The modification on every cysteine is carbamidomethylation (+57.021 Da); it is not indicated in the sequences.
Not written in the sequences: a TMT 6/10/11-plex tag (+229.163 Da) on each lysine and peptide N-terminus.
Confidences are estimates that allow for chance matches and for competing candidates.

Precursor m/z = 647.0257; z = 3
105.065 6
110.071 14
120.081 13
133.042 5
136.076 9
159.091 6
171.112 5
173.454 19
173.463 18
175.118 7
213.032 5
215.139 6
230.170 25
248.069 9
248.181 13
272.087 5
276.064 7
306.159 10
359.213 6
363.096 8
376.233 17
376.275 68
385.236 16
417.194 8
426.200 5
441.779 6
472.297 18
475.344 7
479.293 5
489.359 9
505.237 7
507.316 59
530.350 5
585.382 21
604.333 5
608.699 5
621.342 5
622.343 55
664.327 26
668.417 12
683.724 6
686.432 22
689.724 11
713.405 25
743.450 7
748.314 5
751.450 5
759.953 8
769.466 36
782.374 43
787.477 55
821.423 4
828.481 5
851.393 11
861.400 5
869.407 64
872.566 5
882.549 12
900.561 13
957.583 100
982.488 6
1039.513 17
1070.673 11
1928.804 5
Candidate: EILTTLGLSCDMK - high
Monoisotopic mass: 1938.0572 Da; Error: -1.0 ppm; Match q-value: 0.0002; Source protein: Biotin--protein ligase (HLCS, P50747); Position in protein: 366-378; Species: Homo sapiens; Observed mass: 1938.055 Da
Identified fragments: 957.583 -> b7; 376.275 -> y1; 869.407 -> y5; 507.316 -> y2; 787.477 -> b5; 622.343 -> y3; 782.374 -> y4; 769.466 -> b5-H2O; 230.170 -> intact tag; 686.432 -> b4; 585.382 -> b3; 472.297 -> b2; 1039.513 -> y7; 900.561 -> b6; 882.549 -> b6-H2O; 668.417 -> b4-H2O; 1070.673 -> b8; 851.393 -> y5-H2O; 248.069 -> SC internal; 363.096 -> SCD internal; 276.064 -> CD internal; 982.488 -> y6; 359.213 -> b1; 215.139 -> LT internal; 133.042 -> immonium C(cam); 171.112 -> LG internal; 872.566 -> a6; 426.200 -> y5-H2O++; 604.333 -> y3-H2O

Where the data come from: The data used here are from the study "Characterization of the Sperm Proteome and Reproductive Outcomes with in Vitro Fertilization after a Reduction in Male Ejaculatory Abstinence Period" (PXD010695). Organism(s): Homo sapiens. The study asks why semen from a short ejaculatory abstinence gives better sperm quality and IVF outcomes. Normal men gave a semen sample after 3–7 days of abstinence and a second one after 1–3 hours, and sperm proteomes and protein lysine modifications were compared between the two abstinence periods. Protein cleavage by trypsin. The mass spectrometer used was Orbitrap Fusion, with HCD as the fragmentation method.